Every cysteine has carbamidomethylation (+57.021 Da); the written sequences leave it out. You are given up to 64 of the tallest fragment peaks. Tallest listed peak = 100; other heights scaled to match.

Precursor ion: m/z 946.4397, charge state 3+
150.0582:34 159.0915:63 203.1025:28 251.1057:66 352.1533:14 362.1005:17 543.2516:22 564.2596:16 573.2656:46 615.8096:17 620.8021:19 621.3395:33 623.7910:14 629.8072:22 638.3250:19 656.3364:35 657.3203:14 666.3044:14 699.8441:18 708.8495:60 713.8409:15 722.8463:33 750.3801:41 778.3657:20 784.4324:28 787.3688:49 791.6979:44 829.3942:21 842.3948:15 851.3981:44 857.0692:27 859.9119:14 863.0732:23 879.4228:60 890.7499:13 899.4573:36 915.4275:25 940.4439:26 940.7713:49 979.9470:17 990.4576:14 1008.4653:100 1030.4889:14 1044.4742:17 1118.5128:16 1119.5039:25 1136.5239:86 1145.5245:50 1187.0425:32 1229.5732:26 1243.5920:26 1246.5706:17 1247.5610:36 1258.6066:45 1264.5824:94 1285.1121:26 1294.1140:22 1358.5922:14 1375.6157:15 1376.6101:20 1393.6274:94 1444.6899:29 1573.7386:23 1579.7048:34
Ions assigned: 150.0582 = y1; 159.0915 = Imm-W; 203.1025 = int TT; 251.1057 = y2; 352.1533 = y3; 362.1005 = int DMD; 543.2516 = b4; 564.2596 = b9-H2O(2+); 573.2656 = b9(2+); 620.8021 = b10-H2O(2+); 621.3395 = y5; 623.7910 = y10-H2O(2+); 629.8072 = b10(2+); 638.3250 = b5-H2O; 656.3364 = b5; 713.8409 = b11-H2O(2+); 722.8463 = b11(2+); 750.3801 = y6; 778.3657 = b12-H2O(2+); 784.4324 = b6; 787.3688 = b12(2+); 842.3948 = b13-H2O(2+); 851.3981 = b13(2+); 879.4228 = y7; 899.4573 = b7; 915.4275 = b14(2+); 940.4439 = p-H2O(3+); 940.7713 = p-NH3(3+); 979.9470 = b15(2+); 990.4576 = y8-H2O; 1008.4653 = y8; 1030.4889 = b8; 1044.4742 = b16(2+); 1118.5128 = y9-H2O; 1119.5039 = y9-NH3; 1136.5239 = y9; 1145.5245 = b9; 1187.0425 = b18(2+); 1243.5920 = b19(2+); 1246.5706 = y10-H2O; 1247.5610 = y10-NH3; 1258.6066 = b10; 1264.5824 = y10; 1285.1121 = b20-H2O(2+); 1294.1140 = b20(2+); 1375.6157 = y11-H2O; 1376.6101 = y11-NH3; 1393.6274 = y11; 1444.6899 = b11; 1573.7386 = b12; 1579.7048 = y12
Best match: EEQRIKDMDLWEQQEEERITTM
Posterior probability: 99%
Calculated monoisotopic mass: 2836.3008 Da | Mass error: -1.2 ppm | Cleavages seen: 18 of 21 | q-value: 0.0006 | Protein match: Eukaryotic translation initiation factor 3 subunit A (EIF3A, Q14152) | Residues: 715-736 | Organism: Homo sapiens | Residues the ladder does not order: E1-R4

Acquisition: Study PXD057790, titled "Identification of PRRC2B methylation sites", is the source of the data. Sample: Homo sapiens. Recorded for this sample: strain: HEK 293T; extract: chymotrypsin digest. Proteolytic enzyme: chymotrypsin. The mass spectrometer used was Q Exactive, with HCD as the fragmentation method.